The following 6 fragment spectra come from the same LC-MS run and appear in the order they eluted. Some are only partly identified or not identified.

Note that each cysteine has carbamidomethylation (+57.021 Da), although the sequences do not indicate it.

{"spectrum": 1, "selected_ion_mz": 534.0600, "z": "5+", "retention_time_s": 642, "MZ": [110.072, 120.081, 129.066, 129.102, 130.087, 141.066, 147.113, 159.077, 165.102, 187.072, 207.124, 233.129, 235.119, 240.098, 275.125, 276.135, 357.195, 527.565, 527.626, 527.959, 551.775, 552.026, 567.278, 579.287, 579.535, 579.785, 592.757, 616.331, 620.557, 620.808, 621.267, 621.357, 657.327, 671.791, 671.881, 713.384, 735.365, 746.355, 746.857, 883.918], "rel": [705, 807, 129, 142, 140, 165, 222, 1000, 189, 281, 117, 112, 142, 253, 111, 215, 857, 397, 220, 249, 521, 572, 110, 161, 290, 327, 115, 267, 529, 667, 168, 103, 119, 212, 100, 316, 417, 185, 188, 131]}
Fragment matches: 147.113 is y1 +K; 616.331 is y6; 713.384 is y7 +P; 357.195 is y7(2+); 657.327 is y17(3+); 735.365 is y19(3+) +PH; 187.072 is b2 +DA; 129.102 is y1-18; 130.087 is y1-17; 159.077 is a2; 207.124 is PH-28 internal; 235.119 is PH internal; 275.125 is HH internal; 276.135 is FQ internal; 567.278 is PPGTVD internal; 110.072 is imm(H); 120.081 is imm(F)
Sequence: DAFQPHHHHHHHLSPHPPGTVDK selected as M+1, fairly confident
Modifications: none; Elemental formula: C119H165N41O31; Explained intensity: 50%

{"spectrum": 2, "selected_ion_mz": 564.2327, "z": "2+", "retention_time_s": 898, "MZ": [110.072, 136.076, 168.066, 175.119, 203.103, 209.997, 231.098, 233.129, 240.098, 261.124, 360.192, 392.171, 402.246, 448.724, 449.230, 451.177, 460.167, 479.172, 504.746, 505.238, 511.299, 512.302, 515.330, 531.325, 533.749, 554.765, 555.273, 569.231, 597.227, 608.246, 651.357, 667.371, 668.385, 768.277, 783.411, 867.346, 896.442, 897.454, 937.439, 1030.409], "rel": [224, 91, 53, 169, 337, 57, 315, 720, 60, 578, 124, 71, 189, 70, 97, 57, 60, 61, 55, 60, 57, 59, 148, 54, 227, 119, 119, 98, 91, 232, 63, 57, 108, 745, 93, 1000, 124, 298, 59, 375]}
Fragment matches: 175.119 is y1 +R; 392.171 is y3 +CG; 608.246 is y5 +SE; 768.277 is y6 +C; 867.346 is y7 +V; 1030.409 is y8 +Y; 261.124 is b2 +PY; 360.192 is b3 +V; 233.129 is a2; 136.076 is imm(Y)
Sequence: PYVCSECGR, confident
Modifications: only the fixed ones; Elemental formula: C45H70N14O16S2; Precursor error: -2.4 ppm; Explained intensity: 54%

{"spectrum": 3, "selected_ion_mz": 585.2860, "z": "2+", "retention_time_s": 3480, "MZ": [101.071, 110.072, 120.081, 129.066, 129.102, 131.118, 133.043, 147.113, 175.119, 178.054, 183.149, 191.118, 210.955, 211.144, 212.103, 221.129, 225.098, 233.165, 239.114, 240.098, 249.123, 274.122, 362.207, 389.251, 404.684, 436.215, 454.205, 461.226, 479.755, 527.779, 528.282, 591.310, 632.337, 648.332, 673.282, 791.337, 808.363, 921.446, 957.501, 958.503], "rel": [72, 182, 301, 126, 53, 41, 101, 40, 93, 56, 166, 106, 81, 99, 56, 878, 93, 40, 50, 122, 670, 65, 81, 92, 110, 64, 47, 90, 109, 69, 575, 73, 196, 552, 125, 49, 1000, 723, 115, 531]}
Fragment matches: 175.119 is y1 +R; 389.251 is y3 +LT; 591.310 is y5 +SD; 648.332 is y6 +G; 808.363 is y7 +C; 404.684 is y7(2+); 921.446 is y8 +I; 461.226 is y8(2+); 249.123 is b2 +TF; 362.207 is b3 +I; 791.337 is y7-17; 221.129 is a2; 274.122 is IC internal; 120.081 is imm(F); 133.043 is imm(C(cam))
Sequence: TFICGSDLTR, confident
Modifications: only the fixed ones; Elemental formula: C49H80N14O17S; Precursor error: +2.4 ppm; Explained intensity: 60%

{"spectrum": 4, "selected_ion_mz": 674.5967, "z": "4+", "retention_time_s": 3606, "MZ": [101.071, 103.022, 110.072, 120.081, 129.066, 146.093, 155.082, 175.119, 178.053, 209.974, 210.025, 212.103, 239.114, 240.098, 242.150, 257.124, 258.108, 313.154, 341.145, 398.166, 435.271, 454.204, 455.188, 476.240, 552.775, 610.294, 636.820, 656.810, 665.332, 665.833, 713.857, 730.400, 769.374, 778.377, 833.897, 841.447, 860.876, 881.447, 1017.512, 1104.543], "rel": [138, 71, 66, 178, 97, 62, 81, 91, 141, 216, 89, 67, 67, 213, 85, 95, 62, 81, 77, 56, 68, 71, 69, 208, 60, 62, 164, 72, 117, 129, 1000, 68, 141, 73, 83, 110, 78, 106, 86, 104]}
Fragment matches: 175.119 is y1 +R; 435.271 is y3 +FL; 730.400 is y6 +SAH; 1017.512 is y9 +GTE; 1104.543 is y10 +S; 552.775 is y10(2+); 636.820 is y12(2+) +PA; 665.332 is y13(2+) +G; 713.857 is y14(2+) +P; 476.240 is y14(3+); 778.377 is y15(2+) +E; 769.374 is y15-18(2+); 833.897 is y16-18(2+); 155.082 is PG internal; 242.150 is QL internal; 101.071 is imm(Q); 110.072 is imm(H); 120.081 is imm(F); 665.833 is y13(2+) iso1
Sequence: VESRVKAQLQ(deam)EPGPASGTESAHFLR, doubtful; alternatively VESRVKAQLQEPGPASGTESAHFLR selected as M+1, doubtful; alternatively VESRVKAQ(deam)LQEPGPASGTESAHFLR, doubtful

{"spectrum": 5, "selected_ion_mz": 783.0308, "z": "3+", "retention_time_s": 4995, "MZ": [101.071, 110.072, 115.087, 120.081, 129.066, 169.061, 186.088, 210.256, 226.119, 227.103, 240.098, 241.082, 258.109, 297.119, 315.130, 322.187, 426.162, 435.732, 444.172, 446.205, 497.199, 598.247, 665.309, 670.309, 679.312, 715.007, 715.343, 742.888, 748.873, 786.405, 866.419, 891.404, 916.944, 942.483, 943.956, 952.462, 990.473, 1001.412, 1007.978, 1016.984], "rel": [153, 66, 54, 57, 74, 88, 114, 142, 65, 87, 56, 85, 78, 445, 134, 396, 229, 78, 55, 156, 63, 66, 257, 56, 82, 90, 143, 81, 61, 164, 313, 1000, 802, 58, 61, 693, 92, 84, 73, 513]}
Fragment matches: 322.187 is y2 +FR; 665.309 is y5 +PMD; 891.404 is y7 +PE; 446.205 is y7(2+); 990.473 is y8 +V; 742.888 is y12(2+); 786.405 is y13(2+) +S; 866.419 is y14(2+) +C; 916.944 is y15(2+) +T; 952.462 is y16(2+) +A; 1016.984 is y17(2+) +E; 315.130 is b3 +EGQ; 444.172 is b4 +E; 679.312 is b12(2+); 943.956 is y16-17(2+); 1007.978 is y17-18(2+); 169.061 is b2-18; 297.119 is b3-18; 426.162 is b4-18; 497.199 is b5-18; 598.247 is b6-18; 1001.412 is b9-18; 670.309 is b12-18(2+); 186.088 is GQ internal; 226.119 is PQ internal; 227.103 is PE internal; 240.098 is QE-18 internal; 258.109 is QE internal; 101.071 is imm(Q); 120.081 is imm(F)
Sequence: EGQEATCSRPQIVPEPMDFR, confident
Modifications: only the fixed ones; Elemental formula: C98H155N29O34S2; Precursor error: -1.1 ppm; Explained intensity: 88%

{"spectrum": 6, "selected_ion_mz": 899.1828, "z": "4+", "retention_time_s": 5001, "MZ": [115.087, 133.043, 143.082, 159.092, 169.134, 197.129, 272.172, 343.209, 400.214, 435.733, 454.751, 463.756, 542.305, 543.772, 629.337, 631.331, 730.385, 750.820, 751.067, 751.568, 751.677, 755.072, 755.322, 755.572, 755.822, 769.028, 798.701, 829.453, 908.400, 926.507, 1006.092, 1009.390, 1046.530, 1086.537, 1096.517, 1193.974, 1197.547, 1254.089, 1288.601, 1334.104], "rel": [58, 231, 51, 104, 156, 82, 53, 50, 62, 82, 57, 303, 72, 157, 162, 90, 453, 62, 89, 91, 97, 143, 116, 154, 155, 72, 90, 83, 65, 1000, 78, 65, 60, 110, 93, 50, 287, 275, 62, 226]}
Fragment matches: 272.172 is y2 +PR; 343.209 is y3 +A; 542.305 is y5 +AQ; 629.337 is y6 +S; 730.385 is y7 +T; 829.453 is y8 +V; 926.507 is y9 +P; 463.756 is y9(2+); 1086.537 is y10 +C; 543.772 is y10(2+); 143.082 is b2 +AA; 908.400 is b9; 1096.517 is b23(2+); 1197.547 is b25(2+) +SD; 798.701 is b25(3+); 1254.089 is b26(2+) +L; 1334.104 is b27(2+) +C; 454.751 is y9-18(2+); 115.087 is a2; 169.134 is PV-28 internal; 197.129 is PV internal; 133.043 is imm(C(cam)); 159.092 is imm(W)
Sequence: AAWGQEGAHPAPGLGDGHTQGPVSDLCPVTSAQAPR selected as M+1, fairly confident
Modifications: only the fixed ones; Elemental formula: C153H234N48O51S; Explained intensity: 73%

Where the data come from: Source species: Homo sapiens. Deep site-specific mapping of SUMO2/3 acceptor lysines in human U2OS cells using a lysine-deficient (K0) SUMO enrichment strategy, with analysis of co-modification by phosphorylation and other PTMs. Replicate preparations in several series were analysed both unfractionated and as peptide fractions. Conditions of this sample: strain: U2OS; material: cells; method: Q Exactive HF. Digested with trypsin. The technique used to fragment the peptides was HCD.